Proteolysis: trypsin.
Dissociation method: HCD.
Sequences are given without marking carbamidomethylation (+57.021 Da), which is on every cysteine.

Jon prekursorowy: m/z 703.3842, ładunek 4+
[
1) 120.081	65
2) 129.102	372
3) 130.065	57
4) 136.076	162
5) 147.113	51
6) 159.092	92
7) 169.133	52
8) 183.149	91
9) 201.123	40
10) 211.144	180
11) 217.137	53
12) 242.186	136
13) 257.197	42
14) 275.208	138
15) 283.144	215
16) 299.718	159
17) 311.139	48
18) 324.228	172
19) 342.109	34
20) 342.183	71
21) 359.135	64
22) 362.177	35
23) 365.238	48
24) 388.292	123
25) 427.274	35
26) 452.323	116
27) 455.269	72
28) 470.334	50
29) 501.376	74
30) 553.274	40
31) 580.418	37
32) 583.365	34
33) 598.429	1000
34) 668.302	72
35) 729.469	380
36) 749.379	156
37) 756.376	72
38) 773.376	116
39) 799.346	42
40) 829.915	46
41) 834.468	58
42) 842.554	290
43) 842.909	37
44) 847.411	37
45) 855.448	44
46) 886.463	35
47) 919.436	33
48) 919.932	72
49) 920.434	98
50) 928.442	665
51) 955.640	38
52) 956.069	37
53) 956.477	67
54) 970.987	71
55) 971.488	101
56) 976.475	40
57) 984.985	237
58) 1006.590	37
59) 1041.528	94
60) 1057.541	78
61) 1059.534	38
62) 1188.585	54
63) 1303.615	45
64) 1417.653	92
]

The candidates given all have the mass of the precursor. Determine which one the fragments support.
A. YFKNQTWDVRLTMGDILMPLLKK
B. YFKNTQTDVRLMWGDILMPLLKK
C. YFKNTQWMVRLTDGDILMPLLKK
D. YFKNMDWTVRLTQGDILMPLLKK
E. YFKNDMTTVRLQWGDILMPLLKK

YFKNDMTTVRLQWGDILMPLLKK, listed as E.

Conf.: 0.99
Peak labels:
F immonium 120.08
y1-H2O+ 129.10
Y immonium 136.08
y1+ 147.11
W immonium 159.09
internal PL-CO 183.15
internal TV 201.12
internal PL 211.14
internal LK 242.19
y2-H2O+ 257.20
y2+ 275.21
a2+ 283.14
y5++ 299.72
b2+ 311.14
internal PLL 324.23
internal LMP 342.18
internal WGD 359.14
y6++ 365.24
y3+ 388.29
internal PLLK 452.32
internal ILMP 455.27
y4+ 501.38
b4+ 553.27
y5+ 598.43
b5+ 668.30
y6+ 729.47
b12++ 749.38
b6+ 799.35
y7+ 842.55
b15-H2O++ 919.44
b15-NH3++ 919.93
b15-NH3++ iso1 920.43
b15++ 928.44
y8+ 955.64
y16++ 956.07
b16-NH3++ 976.48
b16++ 984.99
y17++ 1006.59
b17++ 1041.53